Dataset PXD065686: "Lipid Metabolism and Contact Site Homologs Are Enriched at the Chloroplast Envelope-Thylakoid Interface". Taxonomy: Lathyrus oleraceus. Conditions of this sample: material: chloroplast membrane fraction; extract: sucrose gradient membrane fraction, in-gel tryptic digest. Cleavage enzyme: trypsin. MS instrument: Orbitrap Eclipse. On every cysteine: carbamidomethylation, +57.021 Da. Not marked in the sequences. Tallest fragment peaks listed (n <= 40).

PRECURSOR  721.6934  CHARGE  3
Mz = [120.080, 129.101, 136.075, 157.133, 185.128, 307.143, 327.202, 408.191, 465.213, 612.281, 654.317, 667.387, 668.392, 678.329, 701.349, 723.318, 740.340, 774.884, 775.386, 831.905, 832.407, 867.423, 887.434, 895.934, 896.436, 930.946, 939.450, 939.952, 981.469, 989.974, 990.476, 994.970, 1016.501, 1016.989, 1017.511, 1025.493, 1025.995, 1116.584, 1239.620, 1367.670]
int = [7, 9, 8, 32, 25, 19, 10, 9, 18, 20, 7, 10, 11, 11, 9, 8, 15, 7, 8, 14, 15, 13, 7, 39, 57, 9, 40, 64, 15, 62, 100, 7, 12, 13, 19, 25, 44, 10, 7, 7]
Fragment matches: 307.143 -> y2; 408.191 -> y3; 465.213 -> y4; 612.281 -> y5; 740.340 -> y6; 701.349 -> y12 2+; 774.884 -> y13 2+; 831.905 -> y14 2+; 867.423 -> y15 2+; 895.934 -> y16 2+; 939.450 -> y17 2+; 989.974 -> y18 2+; 1025.493 -> y19 2+; 185.128 -> b2; 129.101 -> y1-H2O; 723.318 -> y6-NH3; 981.469 -> y18-NH3 2+; 654.317 -> b13-NH3 2+; 157.133 -> a2; 120.080 -> immonium F; 136.075 -> immonium Y; 775.386 -> y13 2+ iso1; 832.407 -> y14 2+ iso1; 896.436 -> y16 2+ iso1; 939.952 -> y17 2+ iso1; 990.476 -> y18 2+ iso1; 1025.995 -> y19 2+ iso1
Call: LATSGANFARAYTVQFGTCK
Certainty: 99%
Modifications: only the fixed ones
Formula: C95H147N27O29S
Matched intensity: 84%
From protein: Photosystem I reaction center subunit N, chloroplastic (KIW84_052037, A0A9D4WLL5)
Position in protein: 107-126
Species: Pisum sativum
Precursor neutral mass: 2162.058 Da